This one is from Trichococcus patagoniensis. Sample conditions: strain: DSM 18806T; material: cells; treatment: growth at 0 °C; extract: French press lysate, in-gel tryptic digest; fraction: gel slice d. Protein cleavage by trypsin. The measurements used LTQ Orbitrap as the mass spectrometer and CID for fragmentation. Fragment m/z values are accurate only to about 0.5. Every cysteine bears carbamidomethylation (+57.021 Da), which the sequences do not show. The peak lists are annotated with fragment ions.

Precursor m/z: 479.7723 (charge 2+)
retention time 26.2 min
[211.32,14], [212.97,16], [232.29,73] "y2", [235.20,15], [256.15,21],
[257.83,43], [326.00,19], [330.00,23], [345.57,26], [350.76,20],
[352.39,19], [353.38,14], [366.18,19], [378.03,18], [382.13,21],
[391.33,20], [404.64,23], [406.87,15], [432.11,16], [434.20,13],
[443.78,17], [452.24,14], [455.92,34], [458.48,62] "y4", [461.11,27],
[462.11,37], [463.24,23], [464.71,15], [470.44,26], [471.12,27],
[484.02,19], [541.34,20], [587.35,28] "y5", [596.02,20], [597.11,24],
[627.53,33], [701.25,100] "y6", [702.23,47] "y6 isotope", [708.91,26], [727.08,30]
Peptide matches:
1) TGVNELLGR, confident
Modified residues: none
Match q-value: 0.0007
Protein: PadR family transcriptional regulator PadR (C8U37_10996, A0A2T5IKI8)